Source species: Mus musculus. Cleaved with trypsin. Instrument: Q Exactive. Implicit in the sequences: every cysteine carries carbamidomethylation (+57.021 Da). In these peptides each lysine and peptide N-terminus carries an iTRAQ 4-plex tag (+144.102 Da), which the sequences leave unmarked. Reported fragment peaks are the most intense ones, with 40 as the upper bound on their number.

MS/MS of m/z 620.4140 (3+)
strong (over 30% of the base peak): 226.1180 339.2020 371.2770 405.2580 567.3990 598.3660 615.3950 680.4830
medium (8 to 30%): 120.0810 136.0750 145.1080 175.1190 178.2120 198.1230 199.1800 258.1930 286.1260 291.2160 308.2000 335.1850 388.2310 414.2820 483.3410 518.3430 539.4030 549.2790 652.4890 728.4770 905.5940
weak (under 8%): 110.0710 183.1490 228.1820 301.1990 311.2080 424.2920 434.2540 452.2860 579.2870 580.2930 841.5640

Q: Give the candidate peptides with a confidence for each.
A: ILPVIPQLIIPIKN (99%)

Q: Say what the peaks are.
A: 145.1080 intact tag, 198.1230 internal PQ-CO, 226.1180 internal PQ, 258.1930 b1, 308.2000 y4++, 339.2020 internal IPQ, 371.2770 b2, 388.2310 y2-NH3, 405.2580 y2, 452.2860 internal IPQL, 483.3410 internal PIK, 518.3430 y3, 539.4030 a4, 567.3990 b4, 598.3660 y4-NH3, 615.3950 y4, 652.4890 a5, 680.4830 b5, 728.4770 y5, 841.5640 y6, 905.5940 b7

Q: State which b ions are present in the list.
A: b1, b2, b4, b5 and b7.

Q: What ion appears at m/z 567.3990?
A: Ion b4 is the peak at m/z 567.3990: the first 4 residues (ILPV), charge 1+.

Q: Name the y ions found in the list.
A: y2, y3, y4, y5 and y6.

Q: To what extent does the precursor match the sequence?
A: Error -3.3 ppm vs. calculated m/z 620.4160.